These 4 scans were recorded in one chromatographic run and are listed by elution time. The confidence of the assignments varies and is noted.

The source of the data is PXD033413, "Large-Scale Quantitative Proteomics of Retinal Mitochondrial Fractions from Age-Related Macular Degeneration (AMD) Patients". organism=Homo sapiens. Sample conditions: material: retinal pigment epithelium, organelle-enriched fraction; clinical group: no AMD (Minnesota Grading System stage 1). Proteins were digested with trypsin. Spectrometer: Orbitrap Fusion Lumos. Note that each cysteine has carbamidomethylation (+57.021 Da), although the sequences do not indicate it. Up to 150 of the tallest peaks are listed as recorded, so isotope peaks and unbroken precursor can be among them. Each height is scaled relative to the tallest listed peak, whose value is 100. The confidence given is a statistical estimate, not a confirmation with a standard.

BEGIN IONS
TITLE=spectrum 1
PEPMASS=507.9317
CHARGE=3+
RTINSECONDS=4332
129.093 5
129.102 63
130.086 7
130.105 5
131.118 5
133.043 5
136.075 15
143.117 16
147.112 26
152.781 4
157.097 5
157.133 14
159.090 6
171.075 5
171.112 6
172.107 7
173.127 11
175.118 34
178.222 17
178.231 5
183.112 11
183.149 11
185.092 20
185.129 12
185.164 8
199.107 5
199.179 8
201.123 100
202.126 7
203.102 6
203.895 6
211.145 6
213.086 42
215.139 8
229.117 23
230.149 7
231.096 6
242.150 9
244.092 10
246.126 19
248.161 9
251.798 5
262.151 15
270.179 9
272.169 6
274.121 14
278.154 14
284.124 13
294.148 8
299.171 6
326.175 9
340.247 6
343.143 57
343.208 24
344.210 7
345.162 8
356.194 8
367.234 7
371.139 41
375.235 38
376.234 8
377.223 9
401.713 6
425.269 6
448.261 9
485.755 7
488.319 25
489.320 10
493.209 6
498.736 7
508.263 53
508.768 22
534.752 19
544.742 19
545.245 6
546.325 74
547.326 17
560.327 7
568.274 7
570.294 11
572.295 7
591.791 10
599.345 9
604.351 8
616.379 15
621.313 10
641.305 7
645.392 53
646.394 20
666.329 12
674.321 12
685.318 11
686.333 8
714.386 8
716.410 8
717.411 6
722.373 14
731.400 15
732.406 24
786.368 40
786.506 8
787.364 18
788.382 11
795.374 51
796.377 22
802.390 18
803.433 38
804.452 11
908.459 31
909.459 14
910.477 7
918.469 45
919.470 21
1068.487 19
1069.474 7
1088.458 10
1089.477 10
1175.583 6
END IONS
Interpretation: GVIALCIED[-18.0106]GSIHR (55%); GVIALCIEDGS[-18.0106]IHR (20%); something unlisted (25%)
Positional isomers that this scan does not fully resolve.
Peak annotations, taking the likeliest candidate: 129.10 = a2+; 130.11 = a2+ 13C; 133.04 = Imm-C(cam); 157.10 = b2+; 175.12 = y1+; 270.18 = b3+; 534.75 = y9++; 666.33 = y6+; 795.37 = y7+; 796.38 = y7+ 13C; 908.46 = y8+; 909.46 = y8+ 13C; 1068.49 = y9+

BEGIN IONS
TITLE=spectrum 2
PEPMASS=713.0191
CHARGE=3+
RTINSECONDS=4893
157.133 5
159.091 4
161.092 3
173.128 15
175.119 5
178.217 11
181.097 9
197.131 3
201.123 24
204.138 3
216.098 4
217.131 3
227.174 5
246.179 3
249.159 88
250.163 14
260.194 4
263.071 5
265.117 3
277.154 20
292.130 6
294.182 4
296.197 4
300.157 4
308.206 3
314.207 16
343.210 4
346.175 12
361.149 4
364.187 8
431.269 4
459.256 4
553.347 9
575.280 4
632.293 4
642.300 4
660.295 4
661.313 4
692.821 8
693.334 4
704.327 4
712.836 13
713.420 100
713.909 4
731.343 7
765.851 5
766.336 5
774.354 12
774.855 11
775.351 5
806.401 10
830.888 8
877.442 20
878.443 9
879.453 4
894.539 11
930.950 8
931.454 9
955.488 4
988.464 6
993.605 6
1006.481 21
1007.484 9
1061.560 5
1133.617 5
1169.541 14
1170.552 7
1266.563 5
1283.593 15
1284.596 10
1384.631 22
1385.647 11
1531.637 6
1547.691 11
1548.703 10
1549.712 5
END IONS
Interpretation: YISLIYTNYEAGKD[-18.0106]DYVK (45%); YISLIYTNYEAGKDD[-18.0106]YVK (45%); something unlisted (10%)
Positional isomers that this scan does not fully resolve.
Peak annotations, taking the likeliest candidate: 173.13 = internal-IS-CO; 201.12 = internal-IS; 216.10 = internal-TN; 227.17 = internal-LI; 246.18 = y2+; 249.16 = a2+; 250.16 = a2+ 13C; 265.12 = internal-YT; 277.15 = b2+; 296.20 = internal-ISL-H2O; 314.21 = internal-ISL; 346.18 = b3-H2O+; 364.19 = b3+; 459.26 = b4-H2O+; 642.30 = y11++; 692.82 = y12++; 765.85 = y13-NH3++; 774.35 = y13++; 774.86 = y13++ 13C; 775.35 = y13++ 13C2; 806.40 = y7+; 830.89 = y14++; 877.44 = y8+; 878.44 = y8+ 13C; 879.45 = y8+ 13C2; 930.95 = y16++; 931.45 = y16++ 13C; 988.46 = y9-H2O+; 1006.48 = y9+; 1007.48 = y9+ 13C; 1169.54 = y10+; 1170.55 = y10+ 13C; 1266.56 = y11-NH3+; 1283.59 = y11+; 1284.60 = y11+ 13C; 1384.63 = y12+; 1547.69 = y13+; 1548.70 = y13+ 13C; 1549.71 = y13+ 13C2

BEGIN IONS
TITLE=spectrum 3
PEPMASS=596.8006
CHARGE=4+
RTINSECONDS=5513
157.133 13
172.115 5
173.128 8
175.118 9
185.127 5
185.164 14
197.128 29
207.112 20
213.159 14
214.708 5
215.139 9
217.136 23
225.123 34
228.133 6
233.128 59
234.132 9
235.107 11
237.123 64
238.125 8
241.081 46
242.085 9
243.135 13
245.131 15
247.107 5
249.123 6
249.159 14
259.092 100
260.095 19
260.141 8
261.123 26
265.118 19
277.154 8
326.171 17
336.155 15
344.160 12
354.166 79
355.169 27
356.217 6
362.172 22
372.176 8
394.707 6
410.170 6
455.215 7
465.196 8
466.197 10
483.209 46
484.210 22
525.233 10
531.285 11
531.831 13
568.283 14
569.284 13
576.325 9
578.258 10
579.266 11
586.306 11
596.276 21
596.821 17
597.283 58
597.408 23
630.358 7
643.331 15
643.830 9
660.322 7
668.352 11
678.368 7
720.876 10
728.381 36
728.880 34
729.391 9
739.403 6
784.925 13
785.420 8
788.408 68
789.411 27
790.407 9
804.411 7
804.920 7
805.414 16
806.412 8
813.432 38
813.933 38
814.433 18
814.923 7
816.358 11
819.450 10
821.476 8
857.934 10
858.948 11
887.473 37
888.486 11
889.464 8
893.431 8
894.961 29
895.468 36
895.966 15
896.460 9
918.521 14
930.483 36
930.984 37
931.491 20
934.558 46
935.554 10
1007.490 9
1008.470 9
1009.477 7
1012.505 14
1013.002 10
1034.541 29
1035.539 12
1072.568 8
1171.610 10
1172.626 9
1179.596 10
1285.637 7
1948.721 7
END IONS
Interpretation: PYTYAYGLGLNHFVPDRLCK (99%)
Chemical formula: C111H162N28O29S
Bonds covered: 13 of 19
Peak annotations: 228.13 = internal-GLG; 233.13 = a2+; 234.13 = a2+ 13C; 261.12 = b2+; 336.16 = internal-TYA; 344.16 = b3-H2O+; 362.17 = b3+; 394.71 = y6++; 525.23 = b4+; 576.33 = y4+; 578.26 = b5-H2O+; 586.31 = y9++; 643.33 = y10++; 643.83 = y10++ 13C; 728.38 = y12++; 728.88 = y12++ 13C; 784.93 = y13++; 785.42 = y13++ 13C; 788.41 = y6+; 789.41 = y6+ 13C; 813.43 = y14++; 813.93 = y14++ 13C; 814.43 = y14++ 13C2; 816.36 = b7+; 887.47 = y7+; 894.96 = y15++; 895.47 = y15++ 13C; 895.97 = y15++ 13C2; 896.46 = y15++ 13C3; 930.48 = y16++; 930.98 = y16++ 13C; 931.49 = y16++ 13C2; 1034.54 = y8+; 1035.54 = y8+ 13C; 1171.61 = y9+; 1285.64 = y10+

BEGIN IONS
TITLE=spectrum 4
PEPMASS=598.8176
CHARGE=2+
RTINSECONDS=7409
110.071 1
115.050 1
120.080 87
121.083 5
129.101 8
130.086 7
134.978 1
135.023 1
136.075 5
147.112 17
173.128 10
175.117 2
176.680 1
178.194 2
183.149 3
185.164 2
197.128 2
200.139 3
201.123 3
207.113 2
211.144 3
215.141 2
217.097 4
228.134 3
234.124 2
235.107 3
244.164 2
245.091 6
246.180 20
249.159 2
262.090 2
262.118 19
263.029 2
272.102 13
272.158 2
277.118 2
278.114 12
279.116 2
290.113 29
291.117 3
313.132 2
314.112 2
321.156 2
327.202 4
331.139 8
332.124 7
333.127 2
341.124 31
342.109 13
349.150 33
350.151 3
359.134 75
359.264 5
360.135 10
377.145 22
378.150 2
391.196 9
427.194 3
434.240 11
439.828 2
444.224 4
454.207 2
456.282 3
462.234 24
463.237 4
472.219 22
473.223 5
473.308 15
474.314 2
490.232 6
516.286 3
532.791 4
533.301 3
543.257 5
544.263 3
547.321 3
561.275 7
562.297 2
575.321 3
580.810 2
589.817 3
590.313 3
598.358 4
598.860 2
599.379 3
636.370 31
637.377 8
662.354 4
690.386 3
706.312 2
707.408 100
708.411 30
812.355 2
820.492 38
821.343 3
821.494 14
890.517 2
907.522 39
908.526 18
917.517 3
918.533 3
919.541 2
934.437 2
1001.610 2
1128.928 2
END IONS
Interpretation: [+27.9949]-NFSIAYNIVK (80%); NFS[+27.9949]IAYNIVK (10%); something unlisted (10%)
Positional isomers that this scan does not fully resolve.
Peak annotations, taking the likeliest candidate: 115.05 = a1+; 120.08 = Imm-F; 121.08 = Imm-F 13C; 129.10 = y1-H2O+; 130.09 = y1-NH3+; 136.08 = Imm-Y; 147.11 = y1+; 173.13 = internal-SI-CO; 200.14 = internal-NI-CO; 201.12 = internal-SI; 207.11 = internal-FS-CO; 217.10 = internal-FS-H2O; 228.13 = internal-NI; 235.11 = internal-FS; 246.18 = y2+; 262.12 = a2+; 272.10 = b2-H2O+; 272.16 = internal-SIA; 278.11 = internal-YN; 279.12 = internal-YN 13C; 290.11 = b2+; 291.12 = b2+ 13C; 327.20 = internal-NIV; 349.15 = a3+; 350.15 = a3+ 13C; 359.13 = b3-H2O+; 359.26 = y3+; 360.14 = b3-H2O+ 13C; 377.15 = b3+; 378.15 = b3+ 13C; 391.20 = internal-YNI; 456.28 = y4-NH3+; 462.23 = a4+; 463.24 = a4+ 13C; 472.22 = b4-H2O+; 473.22 = b4-H2O+ 13C; 473.31 = y4+; 474.31 = y4+ 13C; 490.23 = b4+; 543.26 = b5-H2O+; 544.26 = b5-H2O+ 13C; 589.82 = parent-H2O++; 636.37 = y5+; 637.38 = y5+ 13C; 690.39 = y6-NH3+; 706.31 = b6-H2O+; 707.41 = y6+; 708.41 = y6+ 13C; 820.49 = y7+; 821.34 = b7-NH3+; 821.49 = y7+ 13C; 907.52 = y8+; 908.53 = y8+ 13C; 934.44 = b8-NH3+